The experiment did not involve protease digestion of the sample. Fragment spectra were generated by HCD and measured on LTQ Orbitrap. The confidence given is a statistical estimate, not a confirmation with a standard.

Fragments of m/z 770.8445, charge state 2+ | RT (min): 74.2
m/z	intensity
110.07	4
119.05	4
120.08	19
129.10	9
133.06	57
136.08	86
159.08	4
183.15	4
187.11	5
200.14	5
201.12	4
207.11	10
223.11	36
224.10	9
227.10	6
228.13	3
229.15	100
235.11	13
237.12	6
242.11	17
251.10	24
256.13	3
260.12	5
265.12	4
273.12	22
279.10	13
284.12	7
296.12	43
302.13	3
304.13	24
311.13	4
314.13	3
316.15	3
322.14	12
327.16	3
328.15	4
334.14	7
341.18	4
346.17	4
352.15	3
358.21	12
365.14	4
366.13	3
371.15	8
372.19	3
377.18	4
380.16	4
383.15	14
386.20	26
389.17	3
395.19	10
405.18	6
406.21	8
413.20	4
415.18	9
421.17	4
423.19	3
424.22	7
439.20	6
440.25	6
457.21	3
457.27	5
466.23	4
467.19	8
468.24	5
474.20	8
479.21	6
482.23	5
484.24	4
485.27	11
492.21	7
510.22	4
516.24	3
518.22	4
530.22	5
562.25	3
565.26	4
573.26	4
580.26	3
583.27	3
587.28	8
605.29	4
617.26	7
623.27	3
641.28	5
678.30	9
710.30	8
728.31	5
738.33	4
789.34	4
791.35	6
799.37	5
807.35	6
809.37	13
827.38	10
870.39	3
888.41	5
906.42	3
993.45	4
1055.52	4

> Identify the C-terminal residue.
Residue: asparagine (N).

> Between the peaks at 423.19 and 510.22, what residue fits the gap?
Peak-to-peak difference 87.03; matches serine (S), residue mass 87.03.

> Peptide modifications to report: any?
None to report.

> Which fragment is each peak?
mz,ion
133.06,y_1 +N
296.12,y_2 +Y
383.15,y_3 +S
530.22,y_4 +F
617.26,y_5 +S
159.08,b_2 +AS
260.12,b_3 +T
423.19,b_4 +Y
510.22,b_5 +S
738.33,b_7 +ID
279.10,y_2-NH3
365.14,y_3-H2O
366.13,y_3-NH3
242.11,b_3-H2O
405.18,b_4-H2O
492.21,b_5-H2O
605.29,b_6-H2O
807.35,b_8-H2O
906.42,b_9-H2O
993.45,b_10-H2O
395.19,a_4
482.23,a_5
284.12,int(DSV-H2O)
302.13,int(DSV)
304.13,int(SFS-H2O)
316.15,int(SID)
322.14,int(SFS)
334.14,int(STY-H2O)
352.15,int(STY)
389.17,int(DSVS)
479.21,int(YSID)
120.08,imm(F)
136.08,imm(Y)

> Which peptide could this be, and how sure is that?
ASTYSIDSVSFSYN (secure)
Apparently also in the isolation window: SANIVPETSPESVPI/2 at m/z 770.40, with y_2 229.15, b_3 273.12, b_4 386.20, b_5 485.27, y_10 1055.52